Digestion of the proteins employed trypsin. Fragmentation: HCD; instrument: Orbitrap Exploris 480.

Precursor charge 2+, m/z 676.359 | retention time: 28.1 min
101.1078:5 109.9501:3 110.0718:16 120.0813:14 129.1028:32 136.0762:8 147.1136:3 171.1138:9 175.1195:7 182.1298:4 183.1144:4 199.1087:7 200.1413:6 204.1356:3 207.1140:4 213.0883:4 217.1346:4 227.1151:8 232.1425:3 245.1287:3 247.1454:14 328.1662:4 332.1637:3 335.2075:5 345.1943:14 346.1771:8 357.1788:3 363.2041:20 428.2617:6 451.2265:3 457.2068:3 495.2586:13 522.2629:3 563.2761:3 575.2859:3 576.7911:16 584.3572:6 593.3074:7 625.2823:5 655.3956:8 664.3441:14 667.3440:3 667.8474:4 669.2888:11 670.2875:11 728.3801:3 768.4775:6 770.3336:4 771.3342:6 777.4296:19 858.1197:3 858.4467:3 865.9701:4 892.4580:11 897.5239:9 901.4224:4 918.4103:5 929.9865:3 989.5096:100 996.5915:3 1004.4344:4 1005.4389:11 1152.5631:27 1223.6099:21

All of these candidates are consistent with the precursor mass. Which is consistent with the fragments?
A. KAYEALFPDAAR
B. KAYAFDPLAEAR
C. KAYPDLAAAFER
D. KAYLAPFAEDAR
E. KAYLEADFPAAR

C fits best. Matched fragment ions of the b and y series: 9 for A, 8 for B, 13 for C, 8 for D and 8 for E.

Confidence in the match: high, 99%
Explained peaks:
a_1	101.1078
imm(F)	120.0813
imm(Y)	136.0762
y_1	175.1195
b_2-H2O	182.1298
b_2-NH3	183.1144
b_2	200.1413
internal PD	213.0883
internal AYP	332.1637
a_3	335.2075
b_3-H2O	345.1943
b_3-NH3	346.1771
b_3	363.2041
y_9++	495.2586
b_5	575.2859
y_10++	576.7911
y_5	593.3074
y_6	664.3441
p-NH3++	667.8474
y_7	777.4296
y_8	892.4580
y_9	989.5096
y_10	1152.5631
y_11	1223.6099
Likely also present: VGAEVEIAGVPVGR, charge 2, m/z 676.89; its peaks: y_2 232.1425, b_4 357.1788, y_4 428.2617, y_6 584.3572, y_7 655.3956, y_8 768.4775, y_9 897.5239, y_10 996.5915